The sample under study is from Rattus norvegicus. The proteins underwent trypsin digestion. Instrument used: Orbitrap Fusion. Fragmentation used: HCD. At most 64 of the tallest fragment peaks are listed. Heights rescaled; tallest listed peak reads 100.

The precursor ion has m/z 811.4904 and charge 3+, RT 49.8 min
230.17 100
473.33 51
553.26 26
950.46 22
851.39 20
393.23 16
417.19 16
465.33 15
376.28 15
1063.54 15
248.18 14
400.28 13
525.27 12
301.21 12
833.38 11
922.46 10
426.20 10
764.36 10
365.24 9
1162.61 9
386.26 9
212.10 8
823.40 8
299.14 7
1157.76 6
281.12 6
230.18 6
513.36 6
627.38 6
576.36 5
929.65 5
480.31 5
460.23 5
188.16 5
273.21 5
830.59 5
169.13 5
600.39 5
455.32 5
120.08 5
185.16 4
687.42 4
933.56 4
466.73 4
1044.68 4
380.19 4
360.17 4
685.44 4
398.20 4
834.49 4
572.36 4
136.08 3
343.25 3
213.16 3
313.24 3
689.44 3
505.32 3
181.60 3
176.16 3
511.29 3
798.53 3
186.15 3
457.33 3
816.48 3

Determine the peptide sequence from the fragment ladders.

With a charge of 3+, the precursor at m/z 811.4904 amounts to 2431.449 Da as a neutral molecule.

From a start of water plus a proton (19.018), the y ions read from the C-terminal end:
y1 376.28: +357.26 = K(+229.16)
y2 473.33: +97.05 = P
y3 830.59: +357.26 = K(+229.16)
y4 929.65: +99.06 = V
y5 1044.68: +115.03 = D
y6 1157.76: +113.08 = L/I
Whole peptide (MH+) minus the last y ion: 1274.70 = a gap that this step does not resolve

b series read N-terminus first; origin at a proton (1.007):
b1 393.23: +392.22 = Y with the terminal +229.16
b2 553.26: +160.03 = C(+57.02)
b4 764.36: +211.10 = a gap that may be N + P (this step gives no order)
b5 851.39: +87.03 = S
b6 950.46: +99.07 = V
b7 1063.54: +113.08 = L/I
b8 1162.61: +99.07 = V

Across the two ladders, b 1162.61 to the complement of y 1157.76: 113.09 = L/I

The steps fix (+229.16)-YC(+57.02)<211.10>SVLVLLDVK(+229.16)PK(+229.16), where a mass stands for residues that they leave open. L is written for L/I.

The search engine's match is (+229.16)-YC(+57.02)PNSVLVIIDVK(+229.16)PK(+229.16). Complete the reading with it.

211.10 = PN (calculated 211.096)
Calculated mass 2431.448 Da; observed 2431.449 Da.

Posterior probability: 99%
Interpreted peaks: y1 +K(+229.16) (376.28), y2 +P (473.33), y3 +K(+229.16) (830.59), y4 +V (929.65), y4^2+ (465.33), y5 +D (1044.68), y6 +I (1157.76), b1 +(+229.16)-Y (393.23), b2 +C(+57.02) (553.26), b4 +PN (764.36), b5 +S (851.39), b6 +V (950.46), b7 +L (1063.54), b8 +V (1162.61), y2-H2O (455.32), b5-H2O (833.38), a1 (365.24), a2 (525.27), a5 (823.40), a6 (922.46), internal VL-CO (185.16), internal PN (212.10), internal VL (213.16), internal PNS-H2O (281.12), internal PNS (299.14), internal PNSV (398.20), internal VK(+229.16) (457.33), internal PNSVL (511.29), internal DVK(+229.16) (572.36), internal IDVK(+229.16) (685.44), imm Y (136.08), cleaved tag (230.17)